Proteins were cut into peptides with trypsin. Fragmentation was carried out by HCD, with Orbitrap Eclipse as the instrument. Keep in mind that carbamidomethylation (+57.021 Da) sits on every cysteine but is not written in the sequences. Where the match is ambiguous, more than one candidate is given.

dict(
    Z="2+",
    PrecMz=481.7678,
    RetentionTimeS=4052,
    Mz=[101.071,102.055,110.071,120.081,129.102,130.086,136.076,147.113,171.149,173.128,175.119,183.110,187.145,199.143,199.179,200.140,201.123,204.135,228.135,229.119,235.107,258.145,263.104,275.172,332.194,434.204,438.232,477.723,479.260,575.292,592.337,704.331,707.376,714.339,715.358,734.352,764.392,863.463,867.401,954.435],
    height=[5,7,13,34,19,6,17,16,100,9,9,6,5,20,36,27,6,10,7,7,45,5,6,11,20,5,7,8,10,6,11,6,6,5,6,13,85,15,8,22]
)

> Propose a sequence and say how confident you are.
VVGDLFGAGK
Posterior probability: 99%
Lower-ranked matches: none

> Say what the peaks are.
147.113 is y1, 204.135 is y2, 275.172 is y3, 332.194 is y4, 479.260 is y5, 592.337 is y6, 707.376 is y7, 764.392 is y8, 863.463 is y9, 199.143 is b2, 129.102 is y1-H2O, 130.086 is y1-NH3, 258.145 is y3-NH3, 171.149 is a2, 201.123 is int(DL-CO), 229.119 is int(DL), 120.081 is Imm-F
Likely co-fragmented peptide: LLDFSYEHYQK, charge 3, m/z 481.57; its peaks: 438.232 is y3, 575.292 is y4, 867.401 is y6, 954.435 is y7